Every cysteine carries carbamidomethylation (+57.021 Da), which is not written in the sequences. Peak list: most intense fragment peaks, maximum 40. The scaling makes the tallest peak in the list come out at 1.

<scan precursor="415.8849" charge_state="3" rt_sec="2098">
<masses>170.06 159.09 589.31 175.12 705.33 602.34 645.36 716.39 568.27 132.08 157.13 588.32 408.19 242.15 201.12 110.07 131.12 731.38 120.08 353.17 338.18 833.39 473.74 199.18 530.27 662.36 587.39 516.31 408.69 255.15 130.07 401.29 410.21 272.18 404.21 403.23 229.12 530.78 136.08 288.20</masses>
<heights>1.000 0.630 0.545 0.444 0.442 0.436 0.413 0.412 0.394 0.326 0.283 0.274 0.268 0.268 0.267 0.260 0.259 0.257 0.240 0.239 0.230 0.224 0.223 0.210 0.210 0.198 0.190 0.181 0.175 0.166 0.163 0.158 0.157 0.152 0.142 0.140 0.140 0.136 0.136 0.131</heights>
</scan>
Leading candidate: WLLQHTEYR
Estimated confidence: firm
Modifications: none
Chemical formula: C58H84N16O15
Monoisotopic mass: 1244.6302 Da
Error: +2.1 ppm
Bond coverage: 6 of 8
Measured neutral mass: 1244.633 Da
Residues whose order the peaks leave open: W1-L2, T6-E7
Fragment assignments:
imm. H 110.07
imm. Y 136.08
imm. W 159.09
y1 175.12
a2 272.18
y2 338.18
y5 2+ 353.17
y6-H2O 2+ 408.19
y6-NH3 2+ 408.69
precursor-NH3 3+ 410.21
y7 2+ 473.74
y4 568.27
y5 705.33
y6 833.39

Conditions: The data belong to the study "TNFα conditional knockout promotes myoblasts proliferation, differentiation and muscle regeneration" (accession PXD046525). This sample is of Mus musculus origin. Experimental condition: material: primary myoblasts; genotype: floxed control (Tnf flox); time: 2 days differentiation; extract: cytoplasmic protein fraction. The peptides come from proteins digested with trypsin. Measured on Orbitrap Exploris 480 (HCD).